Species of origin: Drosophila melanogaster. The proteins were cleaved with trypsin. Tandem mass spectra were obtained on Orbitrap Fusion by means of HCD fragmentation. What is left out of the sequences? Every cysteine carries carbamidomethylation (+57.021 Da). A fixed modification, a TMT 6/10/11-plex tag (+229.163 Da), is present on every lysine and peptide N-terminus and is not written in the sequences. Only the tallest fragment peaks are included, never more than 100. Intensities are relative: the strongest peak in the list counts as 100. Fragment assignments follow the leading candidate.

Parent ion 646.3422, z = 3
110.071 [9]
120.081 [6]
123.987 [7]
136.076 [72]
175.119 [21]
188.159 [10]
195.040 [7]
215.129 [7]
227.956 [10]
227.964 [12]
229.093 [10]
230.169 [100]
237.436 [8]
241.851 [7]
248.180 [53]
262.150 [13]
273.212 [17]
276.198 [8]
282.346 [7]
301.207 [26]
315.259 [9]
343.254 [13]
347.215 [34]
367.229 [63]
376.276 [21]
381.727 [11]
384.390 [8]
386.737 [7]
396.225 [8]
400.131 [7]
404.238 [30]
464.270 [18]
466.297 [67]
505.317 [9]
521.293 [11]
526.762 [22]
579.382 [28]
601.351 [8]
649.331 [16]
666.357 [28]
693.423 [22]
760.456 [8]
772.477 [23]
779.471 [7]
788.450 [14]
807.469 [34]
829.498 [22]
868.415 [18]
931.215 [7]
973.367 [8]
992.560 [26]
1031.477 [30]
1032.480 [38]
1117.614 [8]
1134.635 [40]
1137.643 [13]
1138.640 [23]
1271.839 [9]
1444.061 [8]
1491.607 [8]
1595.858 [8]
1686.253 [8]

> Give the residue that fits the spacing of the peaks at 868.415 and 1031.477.
The difference is 163.062, which corresponds to tyrosine (Y), residue mass 163.063.

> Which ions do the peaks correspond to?
175.119 y1, 666.357 y5, 868.415 y7, 1031.477 y8, 367.229 b1, 466.297 b2, 579.382 b3, 693.423 b4, 347.215 b4++, 807.469 b5, 404.238 b5++, 649.331 y5-NH3, 779.471 a5, 229.093 internal NN, 110.071 imm. H, 136.076 imm. Y, 230.169 tag ion, 1032.480 y8 isotope

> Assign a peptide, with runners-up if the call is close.
HVINNVYSDQVTYR - near certain

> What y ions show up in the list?
y1, y5, y7 and y8.

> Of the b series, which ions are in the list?
b1, b2, b3, b4 and b5.

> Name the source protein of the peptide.
DNA topoisomerase 3-beta (Top3beta, O96651), residues 135 to 148.